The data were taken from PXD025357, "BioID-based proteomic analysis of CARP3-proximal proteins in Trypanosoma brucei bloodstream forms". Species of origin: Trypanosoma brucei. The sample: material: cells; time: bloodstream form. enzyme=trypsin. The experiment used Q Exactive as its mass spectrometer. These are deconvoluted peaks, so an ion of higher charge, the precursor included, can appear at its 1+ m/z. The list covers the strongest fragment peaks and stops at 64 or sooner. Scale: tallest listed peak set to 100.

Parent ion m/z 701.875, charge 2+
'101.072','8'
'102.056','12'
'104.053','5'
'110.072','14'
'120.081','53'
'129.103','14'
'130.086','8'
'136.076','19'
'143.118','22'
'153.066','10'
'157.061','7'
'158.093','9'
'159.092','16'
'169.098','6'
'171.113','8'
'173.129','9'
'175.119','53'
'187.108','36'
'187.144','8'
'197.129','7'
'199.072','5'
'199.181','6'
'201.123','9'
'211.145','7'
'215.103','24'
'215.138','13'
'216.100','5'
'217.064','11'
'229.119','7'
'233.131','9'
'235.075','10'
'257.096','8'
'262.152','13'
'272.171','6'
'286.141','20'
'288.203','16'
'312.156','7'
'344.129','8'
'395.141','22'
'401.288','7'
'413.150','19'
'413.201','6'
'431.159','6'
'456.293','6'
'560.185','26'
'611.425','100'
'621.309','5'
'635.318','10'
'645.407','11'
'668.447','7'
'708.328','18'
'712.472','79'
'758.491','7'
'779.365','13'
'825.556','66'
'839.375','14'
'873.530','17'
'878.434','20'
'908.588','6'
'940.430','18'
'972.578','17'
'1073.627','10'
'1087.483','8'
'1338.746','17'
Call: C[+39.9949]LSSM[+15.9949]ITPLLLR
Est. probability: 0.75
Also possible: none
Measured neutral mass: 1401.735 Da
Annotated peaks: 104.053 = imm M; 158.093 = y1-17; 173.129 = int(LS-28); 175.119 = y1; 187.144 = int(IT-28); 197.129 = int(IT-18); 201.123 = int(LS); 211.145 = int(PL); 215.138 = int(IT); 217.064 = int(SM[+15.9949]-18); 235.075 = int(SM[+15.9949]); 257.096 = b2; 288.203 = y2; 344.129 = b3; 401.288 = y3; 413.150 = b4-18; 431.159 = b4; 560.185 = b5-18; 611.425 = y5; 712.472 = y6; 825.556 = y7; 908.588 = y8-64